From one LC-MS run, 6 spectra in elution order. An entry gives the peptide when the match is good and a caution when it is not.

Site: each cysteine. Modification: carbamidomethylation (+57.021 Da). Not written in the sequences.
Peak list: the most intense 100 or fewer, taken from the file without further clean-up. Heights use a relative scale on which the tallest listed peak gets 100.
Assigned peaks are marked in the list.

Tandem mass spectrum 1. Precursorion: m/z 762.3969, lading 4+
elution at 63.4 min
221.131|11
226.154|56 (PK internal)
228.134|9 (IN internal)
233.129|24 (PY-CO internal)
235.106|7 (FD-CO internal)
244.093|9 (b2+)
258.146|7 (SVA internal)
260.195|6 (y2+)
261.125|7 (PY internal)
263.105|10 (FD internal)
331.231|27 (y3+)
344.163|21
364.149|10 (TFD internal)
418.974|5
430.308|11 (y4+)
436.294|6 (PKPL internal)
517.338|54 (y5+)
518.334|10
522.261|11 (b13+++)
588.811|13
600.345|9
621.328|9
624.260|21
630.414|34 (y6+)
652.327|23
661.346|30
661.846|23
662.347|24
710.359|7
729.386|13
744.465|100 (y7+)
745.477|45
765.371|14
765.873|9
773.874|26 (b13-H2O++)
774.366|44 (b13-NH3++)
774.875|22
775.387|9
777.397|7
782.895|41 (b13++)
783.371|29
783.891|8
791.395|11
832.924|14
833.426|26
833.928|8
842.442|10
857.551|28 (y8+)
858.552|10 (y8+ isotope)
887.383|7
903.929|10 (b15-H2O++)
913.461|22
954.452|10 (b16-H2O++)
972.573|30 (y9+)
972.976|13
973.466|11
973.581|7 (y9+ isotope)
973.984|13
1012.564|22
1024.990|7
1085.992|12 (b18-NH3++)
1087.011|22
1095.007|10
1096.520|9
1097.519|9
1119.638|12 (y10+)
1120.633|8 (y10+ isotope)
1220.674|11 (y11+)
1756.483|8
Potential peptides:
1. QDPKPLPYLCHSQPYTFDINLSVALK isolated at M+2 (0.85)
2. none of these (0.15)
Intensity explained: 52%
Cleavages seen: 12 of 25
Protein: Fumarylacetoacetase (Fah, P25093)
Taxon: Rattus norvegicus
Order not shown by the fragments: Q1-D2, P3-Q13, P14-Y15, L25-K26

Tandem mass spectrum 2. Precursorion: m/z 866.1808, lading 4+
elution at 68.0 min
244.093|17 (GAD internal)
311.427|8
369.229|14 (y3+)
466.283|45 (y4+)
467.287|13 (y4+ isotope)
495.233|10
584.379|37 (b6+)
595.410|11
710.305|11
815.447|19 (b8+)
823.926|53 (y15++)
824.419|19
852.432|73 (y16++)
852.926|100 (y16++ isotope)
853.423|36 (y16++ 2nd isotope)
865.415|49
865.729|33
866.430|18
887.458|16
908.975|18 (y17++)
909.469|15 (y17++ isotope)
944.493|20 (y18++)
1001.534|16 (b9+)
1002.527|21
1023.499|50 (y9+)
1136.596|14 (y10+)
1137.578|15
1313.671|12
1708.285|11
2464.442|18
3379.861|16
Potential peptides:
1. KGATLICAWAEEGADALGPDGQLLHSDAFPPPR isolated at M+1 (0.90)
Intensity explained: 67%
Cleavages seen: 11 of 32
Order not shown by the fragments: K1-I6, C7-A8, A10-D15, P19-L23, H25-F29, P31-R33

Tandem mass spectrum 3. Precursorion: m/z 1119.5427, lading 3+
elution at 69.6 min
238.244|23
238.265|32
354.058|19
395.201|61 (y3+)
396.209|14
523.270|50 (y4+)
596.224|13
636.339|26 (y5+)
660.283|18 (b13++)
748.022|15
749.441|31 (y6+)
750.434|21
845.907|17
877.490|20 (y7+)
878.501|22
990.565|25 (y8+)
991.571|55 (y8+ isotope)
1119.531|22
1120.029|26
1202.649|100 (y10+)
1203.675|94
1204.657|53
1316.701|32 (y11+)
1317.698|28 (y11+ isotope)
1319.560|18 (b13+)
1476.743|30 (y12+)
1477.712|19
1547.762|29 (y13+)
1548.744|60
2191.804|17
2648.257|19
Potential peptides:
1. KMVNSVEGCAGDALAGFVACNPDLQLLQGYR isolated at M+3 (0.85)
2. none of these (0.15)
Intensity explained: 52%
Cleavages seen: 11 of 30
Protein: Triokinase/FMN cyclase (Tkfc, Q4KLZ6)
Taxon: Rattus norvegicus
Order not shown by the fragments: K1-A13, L14-V18, P22-D23, G29-R31

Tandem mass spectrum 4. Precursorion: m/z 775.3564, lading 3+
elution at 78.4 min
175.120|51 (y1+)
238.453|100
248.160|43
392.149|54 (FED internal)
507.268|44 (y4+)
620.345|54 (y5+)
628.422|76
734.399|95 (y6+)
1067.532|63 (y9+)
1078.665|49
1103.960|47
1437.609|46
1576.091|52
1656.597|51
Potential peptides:
1. YGMN[Deamidated]CLIQFEDFANLNAFR (0.45)
2. YGMNCLIQFEDFANLNAFR isolated at M+1 (0.30)
3. YGMNCLIQ[Deamidated]FEDFANLNAFR (0.15)
The 1 Da shift has two readings: isotope or deamidation.
Protein: NADP-dependent malic enzyme (Me1, P13697)
Taxon: Rattus norvegicus

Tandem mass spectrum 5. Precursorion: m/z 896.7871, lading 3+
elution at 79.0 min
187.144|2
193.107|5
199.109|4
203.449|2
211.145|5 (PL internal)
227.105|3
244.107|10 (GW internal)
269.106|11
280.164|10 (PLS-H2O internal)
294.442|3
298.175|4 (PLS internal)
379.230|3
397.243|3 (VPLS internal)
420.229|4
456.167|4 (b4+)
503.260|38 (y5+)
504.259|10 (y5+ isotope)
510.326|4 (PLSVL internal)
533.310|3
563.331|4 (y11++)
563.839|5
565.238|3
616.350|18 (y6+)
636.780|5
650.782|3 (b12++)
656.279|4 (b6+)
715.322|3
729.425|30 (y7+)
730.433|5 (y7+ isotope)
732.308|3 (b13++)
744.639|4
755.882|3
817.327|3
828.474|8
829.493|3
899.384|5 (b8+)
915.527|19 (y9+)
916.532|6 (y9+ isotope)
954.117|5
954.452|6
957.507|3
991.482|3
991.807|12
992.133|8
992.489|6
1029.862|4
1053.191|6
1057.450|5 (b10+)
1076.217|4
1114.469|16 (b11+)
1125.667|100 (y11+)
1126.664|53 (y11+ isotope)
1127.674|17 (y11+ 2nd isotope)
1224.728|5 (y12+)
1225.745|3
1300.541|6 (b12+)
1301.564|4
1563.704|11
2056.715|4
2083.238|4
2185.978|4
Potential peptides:
1. SCHASLGWSAGWYVPLSVLLPSGSR isolated at M+1 (0.99)
Intensity explained: 70%
Cleavages seen: 12 of 24
Order not shown by the fragments: S1-A4, S5-L6, G7-W8, S9-A10, P15-L16, S17-V18, P21-R25

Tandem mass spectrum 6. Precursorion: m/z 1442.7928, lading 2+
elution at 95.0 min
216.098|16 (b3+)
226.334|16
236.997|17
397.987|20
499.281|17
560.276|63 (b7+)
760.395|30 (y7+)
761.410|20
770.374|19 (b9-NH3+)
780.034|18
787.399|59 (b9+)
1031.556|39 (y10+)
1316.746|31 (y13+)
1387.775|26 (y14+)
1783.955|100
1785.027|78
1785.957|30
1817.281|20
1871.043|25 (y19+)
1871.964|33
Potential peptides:
1. SGAVSTGNILLSPLSVATALSALSLGAEQR isolated at M+1 (0.60)
2. none of these (0.40)

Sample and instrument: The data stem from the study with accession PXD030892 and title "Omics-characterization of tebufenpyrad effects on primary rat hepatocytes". The sample originates from Rattus norvegicus. Sample conditions: treatment: vehicle (DMSO); dose: 0 µM (1% DMSO); time: 24 h. Enzymatic digestion was performed using trypsin. The measurements were made on Q Exactive.